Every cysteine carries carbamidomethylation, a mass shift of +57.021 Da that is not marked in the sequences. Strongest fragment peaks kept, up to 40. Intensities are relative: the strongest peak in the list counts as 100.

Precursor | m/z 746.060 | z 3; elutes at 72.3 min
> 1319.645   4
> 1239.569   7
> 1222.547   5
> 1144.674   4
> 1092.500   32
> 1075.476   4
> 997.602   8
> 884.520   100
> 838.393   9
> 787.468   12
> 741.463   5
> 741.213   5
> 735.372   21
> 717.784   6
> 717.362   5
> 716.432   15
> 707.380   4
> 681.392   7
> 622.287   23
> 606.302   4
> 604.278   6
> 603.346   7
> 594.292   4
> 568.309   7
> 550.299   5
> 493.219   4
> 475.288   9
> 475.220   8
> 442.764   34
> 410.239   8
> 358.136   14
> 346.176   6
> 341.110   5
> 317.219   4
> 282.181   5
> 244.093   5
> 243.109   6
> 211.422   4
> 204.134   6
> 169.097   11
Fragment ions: 204.13 = y2, 317.22 = y3, 475.29 = y5, 603.35 = y6, 716.43 = y7, 787.47 = y8, 884.52 = y9, 442.76 = y9²⁺, 997.60 = y10, 1144.67 = y11, 346.18 = b3, 475.22 = b4, 622.29 = b5, 735.37 = b6, 1092.50 = b9, 1239.57 = b10, 604.28 = b5-H2O, 717.36 = b6-H2O, 1075.48 = b9-NH3, 1222.55 = b10-NH3, 594.29 = a5, 707.38 = a6, 169.10 = PA internal, 243.11 = NQ internal, 244.09 = QD internal, 282.18 = LPA internal, 358.14 = NQD internal, 410.24 = PALQ internal, 568.31 = PALQSA internal
Ranked matches:
  PFTEFINQDFLPALQSALGK | 0.99
Mods: none
Share of listed intensity explained: 87%
Backbone bonds with an ion: 13 of 19
Protein match: Sll0272 protein (sll0272, P74394)
Position in protein: 37-56
Precursor neutral mass: 2235.158 Da

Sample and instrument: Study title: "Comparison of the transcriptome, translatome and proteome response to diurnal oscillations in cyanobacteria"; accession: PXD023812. The sample analysed here came from Synechocystis sp. PCC 6803 substr. GT-I. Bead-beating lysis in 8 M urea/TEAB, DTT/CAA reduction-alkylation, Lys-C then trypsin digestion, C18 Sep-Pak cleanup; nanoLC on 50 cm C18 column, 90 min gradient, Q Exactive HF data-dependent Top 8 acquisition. Conditions of this sample: strain: PCC 6803 substrain GT-I; material: cells; medium: BG-11; setting: turbidostat photobioreactor, artificial day-night light regime, 7% CO2. The proteins were cleaved with trypsin. Run on Q Exactive HF, fragmented with HCD.